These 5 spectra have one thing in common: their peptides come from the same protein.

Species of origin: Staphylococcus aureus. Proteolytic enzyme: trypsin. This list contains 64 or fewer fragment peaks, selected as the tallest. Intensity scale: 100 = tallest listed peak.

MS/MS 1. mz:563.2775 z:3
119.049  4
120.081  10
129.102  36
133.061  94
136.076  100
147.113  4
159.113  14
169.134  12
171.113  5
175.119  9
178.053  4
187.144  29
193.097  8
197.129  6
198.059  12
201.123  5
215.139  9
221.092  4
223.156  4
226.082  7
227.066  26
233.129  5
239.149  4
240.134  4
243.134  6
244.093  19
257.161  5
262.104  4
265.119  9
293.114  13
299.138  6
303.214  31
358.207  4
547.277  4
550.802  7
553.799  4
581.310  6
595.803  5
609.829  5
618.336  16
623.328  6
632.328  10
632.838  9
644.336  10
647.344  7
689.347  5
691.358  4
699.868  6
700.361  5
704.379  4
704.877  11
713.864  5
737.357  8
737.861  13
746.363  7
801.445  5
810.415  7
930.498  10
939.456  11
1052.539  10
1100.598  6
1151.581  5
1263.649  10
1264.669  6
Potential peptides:
1. KQTSKDLELGYYEN (prob. 99%)
Annotated peaks:
y1+	133.06
y2+	262.10
b2+	257.16
b3+	358.21
b7+	801.45
b8+	930.50
b10+	1100.60
b10++	550.80
b11+	1263.65
b11++	632.33
b12++	713.86
y2-H2O+	244.09
b2-H2O+	239.15
b2-NH3+	240.13
b2-H2O++	120.08
b11-H2O++	623.33
internal LG	171.11
internal GY-CO	193.10
internal LE-CO	215.14
internal GY	221.09
internal LE	243.13
internal YE-CO	265.12
internal YE	293.11
imm(Y)	136.08

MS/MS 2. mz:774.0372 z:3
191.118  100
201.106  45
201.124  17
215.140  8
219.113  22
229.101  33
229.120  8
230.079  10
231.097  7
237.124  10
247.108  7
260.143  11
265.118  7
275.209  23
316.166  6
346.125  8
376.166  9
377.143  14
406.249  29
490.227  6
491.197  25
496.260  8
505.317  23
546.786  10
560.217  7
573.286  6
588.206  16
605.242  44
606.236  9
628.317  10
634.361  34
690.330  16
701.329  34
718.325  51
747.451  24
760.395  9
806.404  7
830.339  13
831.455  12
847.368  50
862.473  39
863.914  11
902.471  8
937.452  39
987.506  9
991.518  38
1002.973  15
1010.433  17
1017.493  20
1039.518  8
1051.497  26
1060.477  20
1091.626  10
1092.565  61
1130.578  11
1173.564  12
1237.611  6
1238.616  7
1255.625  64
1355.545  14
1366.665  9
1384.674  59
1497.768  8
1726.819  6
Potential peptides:
1. AFPMFDNIEYTEDIEVMKK (prob. 99%)
Annotated peaks:
y2+	275.21
y3+	406.25
y4+	505.32
y5+	634.36
y6+	747.45
y7+	862.47
y8+	991.52
y8++	496.26
y9+	1092.57
y9++	546.79
y10+	1255.63
y10++	628.32
y11+	1384.67
y12+	1497.77
y13++	806.40
y14+	1726.82
y14++	863.91
y15++	937.45
y16++	1002.97
y17++	1051.50
y17+++	701.33
b2+	219.11
b3+	316.17
y10-H2O+	1237.61
y11-H2O+	1366.67
a2+	191.12
internal PM-CO	201.11
internal DI-CO	201.12
internal PM	229.10
internal DI	229.12
internal DN	230.08
internal TE	231.10
internal YT-CO	237.12
internal YT-H2O	247.11
internal MK	260.14
internal YT	265.12
internal TED	346.13
internal FDNI	490.23
internal PMFD	491.20
internal PMFDN	605.24
internal PMFDNI	718.33
y10-H2O+ M+1	1238.62

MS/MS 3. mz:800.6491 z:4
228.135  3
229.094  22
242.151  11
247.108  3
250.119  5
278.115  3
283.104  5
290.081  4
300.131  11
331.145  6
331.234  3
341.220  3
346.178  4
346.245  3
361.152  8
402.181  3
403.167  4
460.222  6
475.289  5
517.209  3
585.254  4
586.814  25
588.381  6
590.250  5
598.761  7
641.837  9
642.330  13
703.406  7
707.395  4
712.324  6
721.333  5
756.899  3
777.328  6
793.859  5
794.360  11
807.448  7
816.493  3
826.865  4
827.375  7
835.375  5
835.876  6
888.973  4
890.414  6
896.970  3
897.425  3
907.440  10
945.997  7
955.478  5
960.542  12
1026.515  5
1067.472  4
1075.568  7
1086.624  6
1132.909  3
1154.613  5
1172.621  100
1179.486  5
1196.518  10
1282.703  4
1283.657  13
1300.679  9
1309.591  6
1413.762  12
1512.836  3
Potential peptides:
1. NNAGTGHAALC[+57.0215]ELNYTVLQPDGSIDIEKAK (prob. 99%)
Annotated peaks:
y3+	346.25
y4+	475.29
y6+	703.41
y7+	816.49
y9+	960.54
y10+	1075.57
y11+	1172.62
y11++	586.81
y12+	1300.68
y13+	1413.76
y14+	1512.84
y15++	807.45
y16++	888.97
y17++	946.00
b2+	229.09
b3+	300.13
b9+	794.36
b10+	907.44
b11+	1067.47
b12+	1196.52
b12++	598.76
b13+	1309.59
b14++	712.32
b15++	793.86
y11-H2O+	1154.61
y12-NH3+	1283.66
y12-H2O++	641.84
y12-NH3++	642.33
b3-NH3+	283.10
b9-NH3+	777.33
b10-NH3+	890.41
b12-NH3+	1179.49
b12-NH3++	590.25
b16-H2O++	835.38
b16-NH3++	835.88
internal LN	228.14
internal LQ	242.15
internal NY-CO	250.12
internal NY	278.12
internal C[+57.0215]E	290.08
internal VLQ	341.22
internal LC[+57.0215]E	403.17
internal C[+57.0215]ELN	517.21
internal PDGSID	585.25

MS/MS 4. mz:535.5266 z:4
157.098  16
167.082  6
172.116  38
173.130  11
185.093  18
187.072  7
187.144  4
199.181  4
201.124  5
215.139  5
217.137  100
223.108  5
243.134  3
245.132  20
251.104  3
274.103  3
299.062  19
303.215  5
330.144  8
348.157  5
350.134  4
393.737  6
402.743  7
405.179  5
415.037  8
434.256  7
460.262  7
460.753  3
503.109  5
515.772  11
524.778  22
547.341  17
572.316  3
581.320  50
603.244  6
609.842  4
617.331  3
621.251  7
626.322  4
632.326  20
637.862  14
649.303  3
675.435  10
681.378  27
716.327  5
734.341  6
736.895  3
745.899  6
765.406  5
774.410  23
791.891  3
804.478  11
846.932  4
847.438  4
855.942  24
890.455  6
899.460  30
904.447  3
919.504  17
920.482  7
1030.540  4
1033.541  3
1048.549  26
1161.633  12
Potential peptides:
1. MIPSYGESLIEDEKLMRK (prob. 99%)
Annotated peaks:
y2+	303.22
y3+	434.26
y4+	547.34
y5+	675.44
y6+	804.48
y6++	402.74
y7+	919.50
y8+	1048.55
y8++	524.78
y9+	1161.63
y9++	581.32
y10++	637.86
y11++	681.38
y12++	745.90
y13++	774.41
y14++	855.94
y15++	899.46
y16+++	632.33
b2+	245.13
b6+	649.30
y6-H2O++	393.74
y8-H2O+	1030.54
y8-H2O++	515.77
y9-H2O++	572.32
y12-H2O++	736.90
y13-H2O++	765.41
y14-H2O++	846.93
y15-H2O++	890.46
a2+	217.14
internal PS-CO	157.10
internal PS-H2O	167.08
internal SL-CO	173.13
internal PS	185.09
internal GE	187.07
internal SL	201.12
internal IE-CO	215.14
internal SY-CO	223.11
internal IE	243.13
internal SY	251.10
internal GES	274.10
internal PSY-H2O	330.14
internal PSY	348.16
internal YGE	350.13
internal PSYG	405.18
internal PSYGES	621.25
y14-H2O++ M+1	847.44

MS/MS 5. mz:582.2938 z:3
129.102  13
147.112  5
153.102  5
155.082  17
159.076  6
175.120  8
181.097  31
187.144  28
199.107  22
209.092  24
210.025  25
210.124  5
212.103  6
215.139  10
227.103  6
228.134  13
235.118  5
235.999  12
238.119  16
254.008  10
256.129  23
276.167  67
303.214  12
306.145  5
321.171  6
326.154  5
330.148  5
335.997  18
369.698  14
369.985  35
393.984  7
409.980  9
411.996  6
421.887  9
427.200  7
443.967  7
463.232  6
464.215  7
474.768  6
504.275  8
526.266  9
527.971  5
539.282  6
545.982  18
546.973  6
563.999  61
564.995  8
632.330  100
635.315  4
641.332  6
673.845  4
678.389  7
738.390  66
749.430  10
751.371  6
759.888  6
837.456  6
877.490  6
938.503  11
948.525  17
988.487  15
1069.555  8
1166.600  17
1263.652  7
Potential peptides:
1. EPPGTPPMTVPHLDTR (prob. 99%)
Annotated peaks:
y1+	175.12
y2+	276.17
y4+	504.28
y5+	641.33
y5++	321.17
y6+	738.39
y6++	369.70
y7+	837.46
y8+	938.50
y9+	1069.56
y10+	1166.60
y11+	1263.65
y11++	632.33
y14++	759.89
y15+++	539.28
b2+	227.10
y9-H2O++	526.27
y12-H2O++	673.85
y14-NH3++	751.37
b2-H2O+	209.09
b3-H2O+	306.15
b5-H2O+	464.22
a2+	199.11
internal PG	155.08
internal GT	159.08
internal PH	235.12
internal PGT-H2O	238.12
internal PGT	256.13
internal PPM	326.15
internal PMT	330.15
internal TPPM	427.20
internal PHLD	463.23

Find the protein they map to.
Probable malate:quinone oxidoreductase 2 (mqo2, P65424).

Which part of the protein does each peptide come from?
NNAGTGHAALCELNYTVLQPDGSIDIEKAK (52-81), AFPMFDNIEYTEDIEVMKK (137-155), EPPGTPPMTVPHLDTR (292-307), MIPSYGESLIEDEKLMRK (465-482), KQTSKDLELGYYEN (485-498).

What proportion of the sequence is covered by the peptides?
Residue count: 97 covered of 498 total (19%).